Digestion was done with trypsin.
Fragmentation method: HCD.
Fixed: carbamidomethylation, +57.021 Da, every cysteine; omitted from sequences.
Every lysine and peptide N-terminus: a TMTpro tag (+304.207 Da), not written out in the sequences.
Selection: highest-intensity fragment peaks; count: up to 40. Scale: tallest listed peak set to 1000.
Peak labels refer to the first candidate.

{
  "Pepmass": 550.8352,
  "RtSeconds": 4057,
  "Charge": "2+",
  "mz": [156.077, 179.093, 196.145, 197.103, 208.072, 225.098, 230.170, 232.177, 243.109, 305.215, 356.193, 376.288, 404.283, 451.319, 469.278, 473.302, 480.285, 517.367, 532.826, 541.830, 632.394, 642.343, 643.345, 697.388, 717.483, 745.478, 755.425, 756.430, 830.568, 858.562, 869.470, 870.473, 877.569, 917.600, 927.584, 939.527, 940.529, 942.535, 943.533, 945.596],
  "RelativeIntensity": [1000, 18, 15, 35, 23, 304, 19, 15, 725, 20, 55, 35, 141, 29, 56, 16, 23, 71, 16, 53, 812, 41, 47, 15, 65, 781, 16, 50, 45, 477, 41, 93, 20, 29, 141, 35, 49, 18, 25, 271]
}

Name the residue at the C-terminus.
Histidine, symbol H.

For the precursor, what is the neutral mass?
1099.656 Da, the result of (m/z minus 1.00728) times 2.

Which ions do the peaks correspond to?
156.077 [y1 +H], 243.109 [y2 +S], 356.193 [y3 +I], 469.278 [y4 +I], 697.388 [y6 +LD], 404.283 [b1 +V], 517.367 [b2 +L], 632.394 [b3 +D], 745.478 [b4 +I], 858.562 [b5 +I], 945.596 [b6 +S], 225.098 [y2-18], 927.584 [b6-18], 376.288 [a1], 717.483 [a4], 830.568 [a5], 917.600 [a6], 541.830 [p-18^2], 305.215 [intact tag]

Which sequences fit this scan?
VLDIISH (0.99)

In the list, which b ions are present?
b1, b2, b3, b4, b5 and b6.